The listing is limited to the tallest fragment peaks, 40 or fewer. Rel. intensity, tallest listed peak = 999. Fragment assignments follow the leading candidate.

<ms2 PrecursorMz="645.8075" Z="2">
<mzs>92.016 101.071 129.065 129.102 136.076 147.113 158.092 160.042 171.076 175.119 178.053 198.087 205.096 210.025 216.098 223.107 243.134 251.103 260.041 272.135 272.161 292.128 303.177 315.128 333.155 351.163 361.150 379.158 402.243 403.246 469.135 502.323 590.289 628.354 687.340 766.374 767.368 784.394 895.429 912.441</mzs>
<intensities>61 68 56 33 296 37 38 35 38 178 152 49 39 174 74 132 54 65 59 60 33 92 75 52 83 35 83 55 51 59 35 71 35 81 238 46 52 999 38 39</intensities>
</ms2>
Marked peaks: y1 at 175.12 | y2 at 303.18 | y5 at 590.29 | y6 at 687.34 | y7 at 784.39 | b2 at 129.07 | b3 at 216.10 | b4 at 379.16 | y1-NH3 at 158.09 | y7-NH3 at 767.37 | y8-NH3 at 895.43 | b3-H2O at 198.09 | b4-H2O at 361.15 | a2 at 101.07 | a4 at 351.16 | SY-CO internal at 223.11 | SY internal at 251.10 | YQ internal at 292.13 | imm. Y at 136.08
Possible peptides:
- GASYQPPASEQR (99%)
Backbone bonds with an ion: 8 of 11 | Protein: CD5 antigen-like (Cd5l, Q9QWK4) | Neutral mass: 1289.600 Da

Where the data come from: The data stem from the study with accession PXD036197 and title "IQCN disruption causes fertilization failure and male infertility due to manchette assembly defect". Organism: Mus musculus. Experimental condition: strain: C57BL/6J; material: testis; time: 8 weeks of age; extract: calmodulin immunoprecipitation eluate. Proteins were digested with trypsin. Data acquired on Q Exactive HF. Where isotope peaks gave a fragment's charge, it was converted to its singly charged m/z.